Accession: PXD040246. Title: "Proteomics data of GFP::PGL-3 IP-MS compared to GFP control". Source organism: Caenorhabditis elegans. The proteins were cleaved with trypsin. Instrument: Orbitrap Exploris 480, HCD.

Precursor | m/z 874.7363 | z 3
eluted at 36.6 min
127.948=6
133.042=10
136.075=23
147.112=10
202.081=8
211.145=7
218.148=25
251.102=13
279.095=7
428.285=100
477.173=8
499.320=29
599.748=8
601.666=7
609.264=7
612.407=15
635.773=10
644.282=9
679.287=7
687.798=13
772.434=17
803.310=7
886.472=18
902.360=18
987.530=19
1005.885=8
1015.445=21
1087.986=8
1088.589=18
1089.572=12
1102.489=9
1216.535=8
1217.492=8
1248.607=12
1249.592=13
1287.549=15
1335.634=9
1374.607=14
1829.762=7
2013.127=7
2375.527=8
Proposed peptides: {"YDASNDHVISNASC(cam)TTNC(cam)LAPLAK": "99%"}
Modified residues: carbamidomethylation on C14 and carbamidomethylation on C18 | Precursor error: +0.8 ppm | Explained intensity: 84% | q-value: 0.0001 | Neutral mass: 2621.187 Da | Order not fixed by the main ion series: Y1-D2, A3-H7, P21-L22
Marked peaks: 147.112 y1, 218.148 y2, 428.285 y4, 499.320 y5, 612.407 y6, 772.434 y7, 886.472 y8, 987.530 y9, 1088.589 y10, 1248.607 y11, 1335.634 y12, 279.095 b2, 803.310 b7, 902.360 b8, 1015.445 b9, 1102.489 b10, 1216.535 b11, 1287.549 b12, 644.282 b12^2, 1374.607 b13, 687.798 b13^2, 1005.885 b18^2, 635.773 b12-NH3^2, 679.287 b13-NH3^2, 251.102 a2, 202.081 int SN, 211.145 int PL, 477.173 int C(cam)TTN, 133.042 C(cam) immonium, 136.075 Y immonium